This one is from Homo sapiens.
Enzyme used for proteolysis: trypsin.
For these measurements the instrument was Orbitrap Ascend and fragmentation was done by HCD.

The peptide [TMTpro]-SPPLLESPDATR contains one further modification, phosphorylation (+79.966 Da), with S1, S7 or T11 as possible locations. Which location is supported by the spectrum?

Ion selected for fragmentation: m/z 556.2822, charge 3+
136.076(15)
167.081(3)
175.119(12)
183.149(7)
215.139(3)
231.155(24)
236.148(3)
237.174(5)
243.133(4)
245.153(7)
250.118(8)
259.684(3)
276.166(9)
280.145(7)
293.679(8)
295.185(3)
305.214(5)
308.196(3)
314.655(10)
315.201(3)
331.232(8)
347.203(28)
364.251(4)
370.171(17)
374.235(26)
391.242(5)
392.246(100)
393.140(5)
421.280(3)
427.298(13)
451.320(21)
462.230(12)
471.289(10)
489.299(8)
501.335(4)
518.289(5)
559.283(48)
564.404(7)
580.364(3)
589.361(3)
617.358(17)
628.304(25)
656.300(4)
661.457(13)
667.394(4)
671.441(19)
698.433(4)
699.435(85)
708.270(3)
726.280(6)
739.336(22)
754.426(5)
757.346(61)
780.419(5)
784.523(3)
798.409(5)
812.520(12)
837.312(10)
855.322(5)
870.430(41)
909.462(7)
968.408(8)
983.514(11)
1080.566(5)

The ions y3 at 347.203, y4 at 462.230 and y5 at 559.283 fit S7 and not T11. S7, not S1, is consistent with b1 at 392.246, b4 at 699.435 and b5 at 812.520. The modification is on S7: [TMTpro]-SPPLLES[Phospho]PDATR.

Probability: 0.99
Assignments:
392.246  b1
699.435  b4
757.346  y7-H3PO4
559.283  y5
870.430  y8-H3PO4
347.203  y3
628.304  y6-H3PO4
671.441  a4
462.230  y4
812.520  b5
175.119  y1
983.514  y9-H3PO4
314.655  y6-H3PO4++
471.289  b2-H2O
837.312  y7-H2O
276.166  y2
489.299  b2
968.408  y8
280.145  y5++
726.280  y6
305.214  whole tag
855.322  y7
1080.566  y10-H3PO4
243.133  LE internal
364.251  a1
215.139  LE-CO internal
308.196  PPL internal
421.280  PPLL internal
784.523  a5
708.270  y6-H2O